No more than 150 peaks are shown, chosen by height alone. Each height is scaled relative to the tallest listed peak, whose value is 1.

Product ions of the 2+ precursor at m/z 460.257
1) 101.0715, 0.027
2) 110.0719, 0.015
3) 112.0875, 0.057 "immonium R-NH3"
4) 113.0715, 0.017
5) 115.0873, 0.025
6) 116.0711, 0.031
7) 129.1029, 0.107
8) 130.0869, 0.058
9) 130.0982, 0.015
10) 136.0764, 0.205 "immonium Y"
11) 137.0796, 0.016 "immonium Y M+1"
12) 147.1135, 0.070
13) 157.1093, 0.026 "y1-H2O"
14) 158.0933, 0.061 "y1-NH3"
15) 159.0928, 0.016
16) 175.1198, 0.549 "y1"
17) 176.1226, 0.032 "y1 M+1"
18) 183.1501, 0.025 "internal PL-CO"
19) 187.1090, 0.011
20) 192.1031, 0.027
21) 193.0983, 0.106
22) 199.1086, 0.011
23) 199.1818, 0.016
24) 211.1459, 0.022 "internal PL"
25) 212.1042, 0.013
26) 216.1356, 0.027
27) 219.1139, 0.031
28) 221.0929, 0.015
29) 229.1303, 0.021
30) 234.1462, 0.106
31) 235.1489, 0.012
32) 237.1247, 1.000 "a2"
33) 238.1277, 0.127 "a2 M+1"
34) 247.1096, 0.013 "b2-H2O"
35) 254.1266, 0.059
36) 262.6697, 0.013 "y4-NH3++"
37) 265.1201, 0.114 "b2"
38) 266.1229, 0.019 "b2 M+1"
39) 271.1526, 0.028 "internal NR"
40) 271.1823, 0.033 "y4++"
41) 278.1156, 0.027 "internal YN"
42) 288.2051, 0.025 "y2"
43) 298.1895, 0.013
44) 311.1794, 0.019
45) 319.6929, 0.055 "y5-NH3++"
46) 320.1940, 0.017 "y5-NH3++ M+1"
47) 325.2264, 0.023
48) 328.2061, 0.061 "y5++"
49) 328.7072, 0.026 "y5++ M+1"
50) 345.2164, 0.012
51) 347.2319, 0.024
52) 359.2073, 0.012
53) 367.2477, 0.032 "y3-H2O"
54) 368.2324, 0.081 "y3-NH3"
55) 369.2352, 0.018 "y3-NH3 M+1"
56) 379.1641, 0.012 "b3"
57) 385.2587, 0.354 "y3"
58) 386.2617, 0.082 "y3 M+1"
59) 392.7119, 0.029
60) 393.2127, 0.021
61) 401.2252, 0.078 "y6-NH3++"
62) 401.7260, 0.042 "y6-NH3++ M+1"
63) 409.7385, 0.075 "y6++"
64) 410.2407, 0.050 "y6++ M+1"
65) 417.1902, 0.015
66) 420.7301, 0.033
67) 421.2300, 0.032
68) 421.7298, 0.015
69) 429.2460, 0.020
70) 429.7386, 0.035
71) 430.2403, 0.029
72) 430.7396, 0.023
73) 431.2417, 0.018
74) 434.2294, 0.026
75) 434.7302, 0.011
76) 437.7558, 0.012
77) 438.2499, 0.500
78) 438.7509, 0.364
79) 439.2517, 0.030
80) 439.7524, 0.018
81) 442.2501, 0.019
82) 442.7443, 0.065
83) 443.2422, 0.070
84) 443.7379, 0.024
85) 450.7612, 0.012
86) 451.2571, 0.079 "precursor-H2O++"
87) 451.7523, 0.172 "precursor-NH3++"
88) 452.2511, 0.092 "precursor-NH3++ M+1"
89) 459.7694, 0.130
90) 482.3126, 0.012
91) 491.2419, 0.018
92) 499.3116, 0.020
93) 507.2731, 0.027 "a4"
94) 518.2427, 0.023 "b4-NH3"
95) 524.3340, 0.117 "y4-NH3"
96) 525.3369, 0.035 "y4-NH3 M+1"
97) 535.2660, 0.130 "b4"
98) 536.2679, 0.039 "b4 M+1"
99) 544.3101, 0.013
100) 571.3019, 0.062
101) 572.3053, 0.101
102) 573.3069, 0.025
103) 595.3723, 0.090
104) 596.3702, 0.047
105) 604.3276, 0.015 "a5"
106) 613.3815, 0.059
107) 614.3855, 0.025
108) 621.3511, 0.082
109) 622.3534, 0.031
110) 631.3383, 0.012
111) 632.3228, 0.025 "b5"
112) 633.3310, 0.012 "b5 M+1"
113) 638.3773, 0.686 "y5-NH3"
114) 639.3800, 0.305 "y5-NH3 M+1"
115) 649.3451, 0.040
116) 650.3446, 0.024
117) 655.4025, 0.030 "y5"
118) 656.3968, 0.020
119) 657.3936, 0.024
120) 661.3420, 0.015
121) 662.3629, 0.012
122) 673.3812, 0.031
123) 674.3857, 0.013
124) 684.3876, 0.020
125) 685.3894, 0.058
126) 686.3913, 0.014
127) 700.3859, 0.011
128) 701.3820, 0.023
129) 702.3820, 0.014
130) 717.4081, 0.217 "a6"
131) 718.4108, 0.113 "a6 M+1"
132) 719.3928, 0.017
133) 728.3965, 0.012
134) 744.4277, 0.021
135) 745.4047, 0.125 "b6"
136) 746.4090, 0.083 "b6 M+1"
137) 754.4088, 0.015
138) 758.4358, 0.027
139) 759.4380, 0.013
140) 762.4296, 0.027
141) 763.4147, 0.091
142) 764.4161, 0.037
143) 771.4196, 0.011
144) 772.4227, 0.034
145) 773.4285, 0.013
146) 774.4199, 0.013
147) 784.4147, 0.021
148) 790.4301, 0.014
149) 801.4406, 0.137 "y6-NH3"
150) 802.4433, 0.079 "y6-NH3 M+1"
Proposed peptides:
#1 TYNRPLR - 0.99
Modified residues: none
Elemental formula: C40H66N14O11
Share of listed intensity explained: 61%
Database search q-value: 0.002
Observed mass: 918.499 Da
Cleavage: one end was not made by the enzyme
Order not shown by the fragments: none

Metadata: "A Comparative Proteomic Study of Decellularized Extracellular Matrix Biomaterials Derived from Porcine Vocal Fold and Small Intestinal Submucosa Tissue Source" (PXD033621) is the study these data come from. The sample was sourced from Sus scrofa. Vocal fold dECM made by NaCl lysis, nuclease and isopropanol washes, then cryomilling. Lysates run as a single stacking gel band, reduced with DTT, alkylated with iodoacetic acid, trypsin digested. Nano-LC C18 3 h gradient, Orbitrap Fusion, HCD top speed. Sample details: material: vocal fold; treatment: decellularized. For digestion, trypsin was used. Measured on Orbitrap Fusion.